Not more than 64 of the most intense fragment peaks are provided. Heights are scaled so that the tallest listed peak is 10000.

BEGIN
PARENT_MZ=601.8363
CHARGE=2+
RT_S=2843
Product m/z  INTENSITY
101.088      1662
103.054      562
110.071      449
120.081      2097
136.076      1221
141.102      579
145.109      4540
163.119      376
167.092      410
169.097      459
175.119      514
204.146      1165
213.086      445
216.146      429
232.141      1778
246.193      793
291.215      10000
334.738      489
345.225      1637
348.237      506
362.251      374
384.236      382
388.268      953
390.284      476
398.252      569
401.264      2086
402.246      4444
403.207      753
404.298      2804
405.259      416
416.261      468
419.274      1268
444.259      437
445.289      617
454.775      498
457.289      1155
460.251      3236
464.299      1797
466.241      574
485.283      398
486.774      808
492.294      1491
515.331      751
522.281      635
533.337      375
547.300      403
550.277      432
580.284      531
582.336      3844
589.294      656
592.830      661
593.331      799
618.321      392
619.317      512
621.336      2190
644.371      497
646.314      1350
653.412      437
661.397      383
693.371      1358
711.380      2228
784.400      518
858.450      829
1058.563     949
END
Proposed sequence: (+144.10)-SLFEYQK(+144.10)
Chance of being right: 0.99
Mods: an iTRAQ 4-plex tag on the N-terminus and an iTRAQ 4-plex tag on K7
Calculated monoisotopic mass: 1201.6587 Da
Precursor error: -0.5 ppm
Bonds covered: 6 of 6
Peptide ends: one end was not made by the enzyme
Residues whose order the peaks leave open: none
Ions assigned: 120.081 -> Imm-F, 136.076 -> Imm-Y, 145.109 -> intact tag, 204.146 -> a1, 232.141 -> b1, 291.215 -> y1, 345.225 -> b2, 401.264 -> y2-H2O, 402.246 -> y2-NH3, 419.274 -> y2, 464.299 -> a3, 492.294 -> b3, 582.336 -> y3, 592.830 -> precursor-H2O(2+), 593.331 -> precursor-H2O(2+) M+1, 621.336 -> b4, 693.371 -> y4-H2O, 711.380 -> y4, 784.400 -> b5, 858.450 -> y5

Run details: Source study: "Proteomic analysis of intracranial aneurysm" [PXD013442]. The sample originates from Homo sapiens. Digestion protease: trypsin. Note that the data were acquired on LTQ Orbitrap with HCD fragmentation.